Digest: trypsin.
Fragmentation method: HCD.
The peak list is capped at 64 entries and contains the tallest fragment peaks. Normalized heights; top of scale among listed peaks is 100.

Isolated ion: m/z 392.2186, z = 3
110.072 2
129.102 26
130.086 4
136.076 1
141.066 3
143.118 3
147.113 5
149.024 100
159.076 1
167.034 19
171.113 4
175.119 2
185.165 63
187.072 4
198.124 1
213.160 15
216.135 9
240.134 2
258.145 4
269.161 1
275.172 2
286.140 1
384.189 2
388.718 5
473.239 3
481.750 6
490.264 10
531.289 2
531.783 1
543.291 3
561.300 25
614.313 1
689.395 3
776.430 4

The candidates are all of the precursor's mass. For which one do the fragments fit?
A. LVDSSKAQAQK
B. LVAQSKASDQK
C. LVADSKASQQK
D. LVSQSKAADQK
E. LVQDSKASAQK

Answer: C

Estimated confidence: 0.99
Peak identities: 129.102 is y1-H2O, 130.086 is y1-NH3, 141.066 is internal-AS-H2O, 143.118 is internal-VA-CO, 147.113 is y1, 159.076 is internal-AS, 171.113 is internal-VA, 185.165 is a2, 187.072 is internal-AD, 198.124 is internal-SK-H2O, 213.160 is b2, 216.135 is internal-SK, 258.145 is y2-NH3, 275.172 is y2, 286.140 is internal-VAD, 388.718 is y7++, 473.239 is y4-NH3, 481.750 is y9++, 490.264 is y4, 531.289 is y10++, 543.291 is y5-H2O, 561.300 is y5, 689.395 is y6, 776.430 is y7